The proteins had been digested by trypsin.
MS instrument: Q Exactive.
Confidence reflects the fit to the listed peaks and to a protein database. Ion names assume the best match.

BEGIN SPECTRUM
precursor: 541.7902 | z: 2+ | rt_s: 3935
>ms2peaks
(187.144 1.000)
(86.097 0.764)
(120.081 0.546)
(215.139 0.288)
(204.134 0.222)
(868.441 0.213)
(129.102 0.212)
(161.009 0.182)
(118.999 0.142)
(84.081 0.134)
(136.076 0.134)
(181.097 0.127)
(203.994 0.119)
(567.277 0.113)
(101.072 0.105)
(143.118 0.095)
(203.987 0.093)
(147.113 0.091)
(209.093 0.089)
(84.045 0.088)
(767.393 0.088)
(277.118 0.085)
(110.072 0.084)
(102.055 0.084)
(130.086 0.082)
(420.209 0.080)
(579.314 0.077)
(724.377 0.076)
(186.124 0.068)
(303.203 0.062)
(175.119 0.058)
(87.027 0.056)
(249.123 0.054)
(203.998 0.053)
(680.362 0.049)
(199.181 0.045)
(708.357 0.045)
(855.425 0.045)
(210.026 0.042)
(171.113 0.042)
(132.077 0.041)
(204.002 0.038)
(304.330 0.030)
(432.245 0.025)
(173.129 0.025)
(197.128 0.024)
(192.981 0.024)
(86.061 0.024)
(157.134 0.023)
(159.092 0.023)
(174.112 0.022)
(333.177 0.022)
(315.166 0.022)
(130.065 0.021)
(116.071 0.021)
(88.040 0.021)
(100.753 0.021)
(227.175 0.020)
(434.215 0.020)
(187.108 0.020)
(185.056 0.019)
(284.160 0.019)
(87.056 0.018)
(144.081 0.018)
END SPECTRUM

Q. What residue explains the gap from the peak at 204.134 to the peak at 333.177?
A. The distance between the peaks is 129.043, which fits the residue mass of glutamate (E), 129.043.

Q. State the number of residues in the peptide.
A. Its length is 10 residues.

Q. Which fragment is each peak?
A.
- imm(E-18), 84.045
- imm(K-17), 84.081
- imm(L/I), 86.097
- imm(E), 102.055
- imm(F), 120.081
- y1-18, 129.102
- y1-17, 130.086
- y1, 147.113
- y2-18, 186.124
- y2-17, 187.108
- a2, 187.144
- b2-18, 197.128
- y2, 204.134
- b2, 215.139
- y3-18, 315.166
- y3, 333.177
- y4, 420.209
- y5, 567.277
- y6, 680.362
- y7, 767.393
- y8, 868.441

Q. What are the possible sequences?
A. TLTSIFSEGK [99%]

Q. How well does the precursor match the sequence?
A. Expected m/z 541.7900; deviation +0.3 ppm.

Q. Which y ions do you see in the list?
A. y1, y2, y3, y4, y5, y6, y7 and y8.

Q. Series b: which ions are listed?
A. b2.

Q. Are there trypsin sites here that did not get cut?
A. None were missed.